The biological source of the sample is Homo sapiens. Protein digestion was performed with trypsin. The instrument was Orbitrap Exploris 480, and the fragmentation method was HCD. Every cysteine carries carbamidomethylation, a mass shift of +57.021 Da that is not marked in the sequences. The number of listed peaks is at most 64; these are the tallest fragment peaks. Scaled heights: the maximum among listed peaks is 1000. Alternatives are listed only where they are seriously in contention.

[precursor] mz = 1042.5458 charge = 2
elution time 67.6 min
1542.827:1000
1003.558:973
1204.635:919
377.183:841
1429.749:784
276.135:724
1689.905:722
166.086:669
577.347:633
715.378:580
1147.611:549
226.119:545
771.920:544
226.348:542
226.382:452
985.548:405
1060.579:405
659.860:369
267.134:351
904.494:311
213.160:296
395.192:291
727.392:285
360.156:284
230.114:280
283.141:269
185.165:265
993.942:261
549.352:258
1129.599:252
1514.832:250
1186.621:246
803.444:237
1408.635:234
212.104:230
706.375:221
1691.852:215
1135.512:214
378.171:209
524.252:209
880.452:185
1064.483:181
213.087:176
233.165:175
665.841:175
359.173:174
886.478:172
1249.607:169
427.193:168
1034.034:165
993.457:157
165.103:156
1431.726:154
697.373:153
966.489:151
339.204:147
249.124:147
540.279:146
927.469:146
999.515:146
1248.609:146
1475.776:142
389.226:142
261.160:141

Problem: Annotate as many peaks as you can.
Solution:
166.09 y1
267.13 y2
395.19 y3
880.45 y7
213.16 b2
577.35 b5
803.44 b7
904.49 b8
1003.56 b9
1060.58 b10
1147.61 b11
1204.64 b12
1429.75 b14
715.38 b14^2
1542.83 b15
771.92 b15^2
1689.91 b16
249.12 y2-18
377.18 y3-18
378.17 y3-17
524.25 y4-18
927.47 y17-18^2
886.48 b8-18
985.55 b9-18
1129.60 b11-18
1186.62 b12-18
706.38 b14-18^2
185.17 a2
549.35 a5
1514.83 a15
1034.03 precursor-17^2
212.10 internal QT-18
226.12 internal PQ
230.11 internal QT
233.17 internal LF-28
261.16 internal LF
276.14 internal FQ
283.14 internal GPQ
339.20 internal PQL

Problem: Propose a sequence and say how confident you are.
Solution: VIVQHPETVGSGPQLFQTF (0.99)

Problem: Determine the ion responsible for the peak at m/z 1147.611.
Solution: You are looking at b11 at m/z 1147.611, which corresponds to the first 11 residues (VIVQHPETVGS), charge 1+.